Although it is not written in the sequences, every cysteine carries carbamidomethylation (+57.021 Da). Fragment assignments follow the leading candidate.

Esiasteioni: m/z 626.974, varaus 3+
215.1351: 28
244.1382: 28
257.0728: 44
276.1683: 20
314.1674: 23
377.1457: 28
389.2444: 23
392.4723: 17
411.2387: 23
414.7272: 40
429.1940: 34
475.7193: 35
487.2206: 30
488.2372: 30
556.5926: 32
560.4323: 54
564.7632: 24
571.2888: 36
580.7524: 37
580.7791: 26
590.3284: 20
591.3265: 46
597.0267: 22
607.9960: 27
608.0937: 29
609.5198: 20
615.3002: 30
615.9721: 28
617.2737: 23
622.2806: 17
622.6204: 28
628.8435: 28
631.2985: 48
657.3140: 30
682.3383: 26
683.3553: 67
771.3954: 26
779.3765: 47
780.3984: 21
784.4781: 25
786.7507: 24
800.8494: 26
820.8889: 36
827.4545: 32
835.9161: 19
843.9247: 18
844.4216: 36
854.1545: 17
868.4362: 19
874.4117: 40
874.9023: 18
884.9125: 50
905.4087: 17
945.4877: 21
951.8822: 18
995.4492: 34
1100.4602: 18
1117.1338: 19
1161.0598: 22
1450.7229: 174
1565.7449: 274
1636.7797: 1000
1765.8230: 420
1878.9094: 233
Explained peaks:
m/z 590.33: y6
m/z 682.34: y13++
m/z 1450.72: y14
m/z 1565.74: y15
m/z 1636.78: y16
m/z 1765.82: y17
m/z 314.17: b3
m/z 429.19: b4
m/z 874.41: y17-H2O++
m/z 874.90: y17-NH3++
m/z 995.45: b9-NH3
m/z 215.14: a2
m/z 1878.91: prec
Proposed peptides:
  IEADSGRPWGGYGSSIAR [0.90]
Theoretical neutral mass: 1877.9020 Da; Bond coverage: 6 of 17; Taxon: Caulobacter vibrioides; Precursor neutral mass: 1877.900 Da

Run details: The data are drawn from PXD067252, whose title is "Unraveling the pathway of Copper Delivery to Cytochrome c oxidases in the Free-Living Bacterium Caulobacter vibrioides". The sample was obtained from Caulobacter vibrioides NA1000. The peptides come from proteins digested with trypsin. The experiment used timsTOF Pro as its mass spectrometer.